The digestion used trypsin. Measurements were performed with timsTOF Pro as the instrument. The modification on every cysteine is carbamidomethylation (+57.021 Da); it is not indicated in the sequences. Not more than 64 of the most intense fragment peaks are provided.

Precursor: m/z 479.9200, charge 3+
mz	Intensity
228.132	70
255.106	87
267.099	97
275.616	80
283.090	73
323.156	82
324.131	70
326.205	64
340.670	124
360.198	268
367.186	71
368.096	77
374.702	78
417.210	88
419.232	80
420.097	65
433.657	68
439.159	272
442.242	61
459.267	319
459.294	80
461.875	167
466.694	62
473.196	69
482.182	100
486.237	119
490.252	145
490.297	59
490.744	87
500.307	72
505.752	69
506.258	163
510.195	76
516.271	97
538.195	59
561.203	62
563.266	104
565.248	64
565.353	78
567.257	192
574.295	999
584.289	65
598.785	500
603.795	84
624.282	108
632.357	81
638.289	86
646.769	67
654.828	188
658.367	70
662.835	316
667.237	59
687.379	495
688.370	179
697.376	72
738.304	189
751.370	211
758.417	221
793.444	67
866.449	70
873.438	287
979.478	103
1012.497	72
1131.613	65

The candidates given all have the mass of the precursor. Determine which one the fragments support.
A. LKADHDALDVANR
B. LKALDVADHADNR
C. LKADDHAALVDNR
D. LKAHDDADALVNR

A

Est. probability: 99%
Annotated peaks: 324.13 = int ADH, 340.67 = b6++, 360.20 = y3, 367.19 = b7-H2O++, 439.16 = int ADHD, 442.24 = y4-NH3, 459.27 = y4, 490.25 = b9++, 505.75 = y9++, 563.27 = y10++, 574.30 = y5, 598.79 = y11++, 662.84 = y12++, 687.38 = y6, 751.37 = b7, 758.42 = y7, 873.44 = y8, 979.48 = b9